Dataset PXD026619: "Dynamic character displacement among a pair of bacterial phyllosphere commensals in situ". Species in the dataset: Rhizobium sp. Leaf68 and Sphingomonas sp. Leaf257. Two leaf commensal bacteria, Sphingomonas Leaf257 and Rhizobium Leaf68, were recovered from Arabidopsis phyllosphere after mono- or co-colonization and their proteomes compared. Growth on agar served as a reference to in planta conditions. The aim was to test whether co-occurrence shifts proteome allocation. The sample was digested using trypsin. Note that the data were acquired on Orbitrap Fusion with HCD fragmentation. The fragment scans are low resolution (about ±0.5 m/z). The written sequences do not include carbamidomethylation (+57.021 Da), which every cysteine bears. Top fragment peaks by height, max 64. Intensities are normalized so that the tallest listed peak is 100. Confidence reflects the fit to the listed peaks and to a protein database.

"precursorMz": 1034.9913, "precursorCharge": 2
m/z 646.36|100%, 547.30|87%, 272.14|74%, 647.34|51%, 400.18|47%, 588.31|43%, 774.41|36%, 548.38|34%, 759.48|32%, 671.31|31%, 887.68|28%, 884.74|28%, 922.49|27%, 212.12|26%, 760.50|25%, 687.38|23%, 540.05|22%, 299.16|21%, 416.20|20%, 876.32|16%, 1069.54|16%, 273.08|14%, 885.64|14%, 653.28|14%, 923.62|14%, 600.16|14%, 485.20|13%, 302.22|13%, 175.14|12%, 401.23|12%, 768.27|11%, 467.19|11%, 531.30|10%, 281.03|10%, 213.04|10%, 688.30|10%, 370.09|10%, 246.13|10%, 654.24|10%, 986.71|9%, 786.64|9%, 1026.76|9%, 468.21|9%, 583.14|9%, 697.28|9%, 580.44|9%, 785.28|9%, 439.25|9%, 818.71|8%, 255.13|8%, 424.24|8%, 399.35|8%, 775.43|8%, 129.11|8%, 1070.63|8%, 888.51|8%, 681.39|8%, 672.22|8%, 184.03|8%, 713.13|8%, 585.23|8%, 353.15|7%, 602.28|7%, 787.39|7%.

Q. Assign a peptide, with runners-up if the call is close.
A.
  ADDPNSANSQFYIVFQPR, high

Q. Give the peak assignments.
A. 175.14: y1; 272.14: y2; 400.18: y3; 547.30: y4; 646.36: y5; 759.48: y6; 922.49: y7; 1069.54: y8; 302.22: b3; 600.16: b6; 671.31: b7; 785.28: b8; 255.13: y2-NH3; 583.14: b6-NH3; 653.28: b7-H2O; 768.27: b8-NH3; 485.20: a5; 401.23: y3 iso1; 548.38: y4 iso1; 647.34: y5 iso1; 672.22: b7 iso1; 923.62: y7 iso1; 1070.63: y8 iso1

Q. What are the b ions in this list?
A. b3, b6, b7 and b8.

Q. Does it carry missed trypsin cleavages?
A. Zero missed sites.

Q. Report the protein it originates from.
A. Peptidyl-prolyl cis-trans isomerase (N4G62_17765, A0ABU5LVD5, Sphingomonas sanguinis), residues 146 to 163 (other genes whose proteins hold it: 3).

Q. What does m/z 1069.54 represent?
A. At m/z 1069.54 the ion is y8, which denotes the last 8 residues (FYIVFQPR), charge 1+.